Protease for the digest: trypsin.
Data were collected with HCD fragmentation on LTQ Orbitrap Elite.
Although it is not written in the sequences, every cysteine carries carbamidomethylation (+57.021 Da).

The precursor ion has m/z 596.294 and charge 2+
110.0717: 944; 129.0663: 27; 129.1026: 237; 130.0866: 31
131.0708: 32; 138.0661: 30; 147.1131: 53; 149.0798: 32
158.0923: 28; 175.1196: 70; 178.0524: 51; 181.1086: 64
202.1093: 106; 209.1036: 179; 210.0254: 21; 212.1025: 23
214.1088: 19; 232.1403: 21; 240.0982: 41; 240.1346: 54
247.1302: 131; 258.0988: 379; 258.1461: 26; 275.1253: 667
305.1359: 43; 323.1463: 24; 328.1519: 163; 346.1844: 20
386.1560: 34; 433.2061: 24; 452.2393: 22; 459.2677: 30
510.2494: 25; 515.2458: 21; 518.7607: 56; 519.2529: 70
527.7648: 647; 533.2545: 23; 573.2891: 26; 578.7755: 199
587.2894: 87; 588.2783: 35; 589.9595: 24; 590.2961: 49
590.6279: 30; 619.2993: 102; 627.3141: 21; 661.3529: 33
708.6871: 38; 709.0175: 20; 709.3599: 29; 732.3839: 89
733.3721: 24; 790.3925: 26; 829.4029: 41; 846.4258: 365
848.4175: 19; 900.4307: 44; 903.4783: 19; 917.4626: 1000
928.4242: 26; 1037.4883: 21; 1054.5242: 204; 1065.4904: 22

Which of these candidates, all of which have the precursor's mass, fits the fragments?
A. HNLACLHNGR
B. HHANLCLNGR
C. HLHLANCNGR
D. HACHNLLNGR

B
Matched b and y ions stand at 5 for A, 12 for B, 5 for C and 7 for D.

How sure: very strong, 99%
Annotated peaks: y1 = 175.1196, y2 = 232.1403, y3 = 346.1844, y4 = 459.2677, y5 = 619.2993, y6 = 732.3839, y7 = 846.4258, y8 = 917.4626, y9 = 1054.5242, y9²⁺ = 527.7648, b2 = 275.1253, b5 = 573.2891, y1-NH3 = 158.0923, y7-NH3 = 829.4029, y8-NH3 = 900.4307, y9-NH3 = 1037.4883, y9-NH3²⁺ = 519.2529, b3-H2O = 328.1519, a2 = 247.1302, p-H2O²⁺ = 587.2894, HA-CO internal = 181.1086, HA internal = 209.1036, HAN internal = 323.1463, imm(H) = 110.0717